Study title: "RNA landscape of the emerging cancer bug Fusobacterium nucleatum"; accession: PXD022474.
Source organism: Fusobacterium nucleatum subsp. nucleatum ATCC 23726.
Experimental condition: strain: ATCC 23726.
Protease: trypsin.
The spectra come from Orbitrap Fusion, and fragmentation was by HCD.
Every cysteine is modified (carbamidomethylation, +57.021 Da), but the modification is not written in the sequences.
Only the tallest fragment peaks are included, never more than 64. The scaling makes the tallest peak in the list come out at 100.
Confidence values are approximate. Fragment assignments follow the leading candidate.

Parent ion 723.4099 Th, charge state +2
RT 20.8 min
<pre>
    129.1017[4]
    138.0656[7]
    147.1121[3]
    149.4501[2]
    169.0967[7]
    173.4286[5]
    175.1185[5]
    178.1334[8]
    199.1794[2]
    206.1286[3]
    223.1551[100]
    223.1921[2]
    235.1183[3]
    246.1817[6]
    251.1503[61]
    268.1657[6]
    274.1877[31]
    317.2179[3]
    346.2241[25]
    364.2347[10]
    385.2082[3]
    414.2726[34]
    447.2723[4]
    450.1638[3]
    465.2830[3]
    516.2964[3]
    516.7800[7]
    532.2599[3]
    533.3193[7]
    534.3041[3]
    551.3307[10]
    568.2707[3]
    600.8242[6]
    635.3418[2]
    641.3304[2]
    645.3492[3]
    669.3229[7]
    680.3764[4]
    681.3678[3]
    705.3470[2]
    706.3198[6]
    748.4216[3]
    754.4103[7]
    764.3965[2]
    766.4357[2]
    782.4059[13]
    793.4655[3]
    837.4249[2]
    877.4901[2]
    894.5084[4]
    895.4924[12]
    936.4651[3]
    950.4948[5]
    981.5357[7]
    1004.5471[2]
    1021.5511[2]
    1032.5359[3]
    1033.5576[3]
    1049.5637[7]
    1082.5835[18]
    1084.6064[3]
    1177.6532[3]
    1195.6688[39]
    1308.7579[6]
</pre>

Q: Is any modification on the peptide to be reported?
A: No.

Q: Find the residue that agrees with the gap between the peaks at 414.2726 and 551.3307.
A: Between the peaks lies a gap of 137.0581, matching histidine (H), for which the residue mass is 137.0589.

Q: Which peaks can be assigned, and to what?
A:
147.1121 → y1
246.1817 → y2
317.2179 → y3
414.2726 → y4
551.3307 → y5
680.3764 → y6
793.4655 → y7
894.5084 → y8
981.5357 → y9
1082.5835 → y10
1195.6688 → y11
1308.7579 → y12
251.1503 → b2
364.2347 → b3
465.2830 → b4
766.4357 → b7
895.4924 → b8
1032.5359 → b9
516.7800 → b9^2
600.8242 → b11^2
129.1017 → y1-18
1177.6532 → y11-18
346.2241 → b3-18
447.2723 → b4-18
534.3041 → b5-18
635.3418 → b6-18
877.4901 → b8-18
223.1551 → a2
1004.5471 → a9
169.0967 → internal PA
235.1183 → internal HP
268.1657 → internal PAV

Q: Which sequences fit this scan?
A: {"HIITSTIEHPAVK": "confident, 99%"}

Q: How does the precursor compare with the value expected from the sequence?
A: Compared with the calculated m/z (723.4092), the error amounts to +1.0 ppm.

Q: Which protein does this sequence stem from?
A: Cysteine desulfurase (nifS, D5RE20), residues 91 to 103.